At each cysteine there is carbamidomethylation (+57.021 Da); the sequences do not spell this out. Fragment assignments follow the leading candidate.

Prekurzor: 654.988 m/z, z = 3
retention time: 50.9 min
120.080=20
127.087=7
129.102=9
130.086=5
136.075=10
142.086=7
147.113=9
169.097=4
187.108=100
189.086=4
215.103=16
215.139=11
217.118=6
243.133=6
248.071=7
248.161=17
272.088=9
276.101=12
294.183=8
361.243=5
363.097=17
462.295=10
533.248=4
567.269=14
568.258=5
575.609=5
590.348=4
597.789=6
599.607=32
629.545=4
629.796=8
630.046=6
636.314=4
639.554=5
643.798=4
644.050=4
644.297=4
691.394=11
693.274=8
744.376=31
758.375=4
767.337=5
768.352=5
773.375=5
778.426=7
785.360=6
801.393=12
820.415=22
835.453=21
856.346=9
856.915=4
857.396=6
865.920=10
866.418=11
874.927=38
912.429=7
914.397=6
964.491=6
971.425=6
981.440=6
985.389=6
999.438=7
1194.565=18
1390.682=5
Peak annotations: 147.113 y1 +K | 248.161 y2 +T | 361.243 y3 +L | 462.295 y4 +T | 590.348 y5 +Q | 691.394 y6 +T | 778.426 y7 +S | 835.453 y8 +G | 964.491 y9 +E | 801.393 y15^2 | 874.927 y16^2 +F | 215.103 b2 +DV | 912.429 b8 | 999.438 b9 +S | 129.102 y1-H2O | 130.086 y1-NH3 | 865.920 y16-H2O^2 | 866.418 y16-NH3^2 | 981.440 b9-H2O | 187.108 a2 | 189.086 int. ST | 215.139 int. TL | 120.080 Imm-F | 136.075 Imm-Y
Proposed peptide: DVFSRYSGSEGSTQTLTK, confident
Source protein: Protein S100-P (S100P, P25815) | Protein's organism: Homo sapiens | Specificity: one end was not made by the enzyme | Order not fixed by the main ion series: D1-V2, S4-G8

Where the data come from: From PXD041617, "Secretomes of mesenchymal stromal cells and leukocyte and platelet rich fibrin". The sample material stems from Homo sapiens. Recorded for this sample: material: L-PRF conditioned medium; extract: conditioned medium, 3 kDa ultrafiltration. Enzyme used for proteolysis: trypsin. Fragmentation was carried out by HCD, with LTQ Orbitrap Elite as the instrument.